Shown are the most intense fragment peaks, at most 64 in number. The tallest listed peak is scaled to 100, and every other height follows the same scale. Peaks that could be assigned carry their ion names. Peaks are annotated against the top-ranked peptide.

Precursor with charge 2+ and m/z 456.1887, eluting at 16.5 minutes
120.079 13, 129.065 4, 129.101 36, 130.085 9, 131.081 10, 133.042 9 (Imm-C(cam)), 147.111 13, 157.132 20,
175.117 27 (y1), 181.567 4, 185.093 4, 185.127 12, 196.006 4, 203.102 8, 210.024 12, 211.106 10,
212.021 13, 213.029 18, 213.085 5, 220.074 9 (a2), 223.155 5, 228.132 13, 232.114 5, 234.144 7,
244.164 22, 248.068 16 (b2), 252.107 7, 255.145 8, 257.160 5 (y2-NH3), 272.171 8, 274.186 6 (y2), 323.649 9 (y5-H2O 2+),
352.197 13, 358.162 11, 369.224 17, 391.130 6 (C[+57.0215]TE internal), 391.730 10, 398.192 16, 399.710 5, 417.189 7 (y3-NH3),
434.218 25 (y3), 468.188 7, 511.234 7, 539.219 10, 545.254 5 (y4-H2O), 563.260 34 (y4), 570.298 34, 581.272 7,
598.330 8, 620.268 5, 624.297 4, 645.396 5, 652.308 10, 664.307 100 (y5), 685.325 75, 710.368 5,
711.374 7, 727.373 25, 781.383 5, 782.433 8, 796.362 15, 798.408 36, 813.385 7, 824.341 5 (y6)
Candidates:
1) SC[+57.0215]TEC[+57.0215]VR (prob. 99%)
Modified residues: carbamidomethylation on C2 and carbamidomethylation on C5
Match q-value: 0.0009
From protein: Integrin beta-4 (ITGB4, P16144)
Protein positions: 37-43
Taxon: Homo sapiens
Another precursor seems to contribute: VQDGGSPPR (2+, m/z 456.73): 228.132 is b2, 272.171 is y2, 369.224 is y3, 570.298 is y6, 685.325 is y7, 813.385 is y8

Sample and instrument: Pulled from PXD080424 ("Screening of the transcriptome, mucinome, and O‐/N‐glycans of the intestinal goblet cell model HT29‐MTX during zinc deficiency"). The sample under study is from Homo sapiens. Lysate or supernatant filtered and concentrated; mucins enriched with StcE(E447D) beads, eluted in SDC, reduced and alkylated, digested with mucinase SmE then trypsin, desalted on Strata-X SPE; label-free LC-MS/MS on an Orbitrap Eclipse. Digestion: trypsin. Peptides were fragmented with HCD and the spectra were recorded on Orbitrap Eclipse.